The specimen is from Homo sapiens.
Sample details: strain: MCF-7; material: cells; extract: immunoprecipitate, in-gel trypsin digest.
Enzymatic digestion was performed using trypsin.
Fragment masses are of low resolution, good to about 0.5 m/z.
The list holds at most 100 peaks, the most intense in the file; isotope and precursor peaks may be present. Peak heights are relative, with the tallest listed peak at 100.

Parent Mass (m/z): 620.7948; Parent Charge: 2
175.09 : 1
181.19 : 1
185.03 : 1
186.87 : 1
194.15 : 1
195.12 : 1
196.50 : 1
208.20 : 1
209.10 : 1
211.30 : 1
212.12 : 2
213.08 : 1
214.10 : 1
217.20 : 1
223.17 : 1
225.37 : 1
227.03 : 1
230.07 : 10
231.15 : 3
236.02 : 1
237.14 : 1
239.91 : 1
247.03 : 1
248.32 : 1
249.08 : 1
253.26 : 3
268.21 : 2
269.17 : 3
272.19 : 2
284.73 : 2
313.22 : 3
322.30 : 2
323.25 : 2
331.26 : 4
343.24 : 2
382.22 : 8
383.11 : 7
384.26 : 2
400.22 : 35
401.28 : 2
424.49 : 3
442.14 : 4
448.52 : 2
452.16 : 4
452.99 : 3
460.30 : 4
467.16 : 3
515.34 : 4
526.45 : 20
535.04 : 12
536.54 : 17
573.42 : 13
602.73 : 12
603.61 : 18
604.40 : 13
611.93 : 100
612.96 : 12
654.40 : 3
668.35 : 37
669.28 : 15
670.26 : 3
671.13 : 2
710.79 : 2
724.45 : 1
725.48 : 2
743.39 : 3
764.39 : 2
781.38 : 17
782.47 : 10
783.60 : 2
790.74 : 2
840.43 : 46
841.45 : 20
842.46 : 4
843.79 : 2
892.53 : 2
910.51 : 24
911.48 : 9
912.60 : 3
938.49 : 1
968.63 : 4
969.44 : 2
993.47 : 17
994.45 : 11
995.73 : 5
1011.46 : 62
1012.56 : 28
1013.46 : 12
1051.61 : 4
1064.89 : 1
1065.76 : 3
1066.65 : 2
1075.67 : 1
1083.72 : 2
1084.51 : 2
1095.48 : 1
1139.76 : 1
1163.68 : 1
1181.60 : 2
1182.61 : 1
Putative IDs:
* EAGE[+14.0157]EVPDAGPR (tentative)
* E[+14.0157]AGEEVPDAGPR (tentative)
Source protein: Interleukin-2 receptor subunit beta (IL2RB, P14784)
Matched peaks, taking the likeliest candidate: precursor-H2O 2+ 611.93, y8 840.43, y4 400.22, a3 230.07, y4-H2O 382.22, y5 515.34, y2 272.19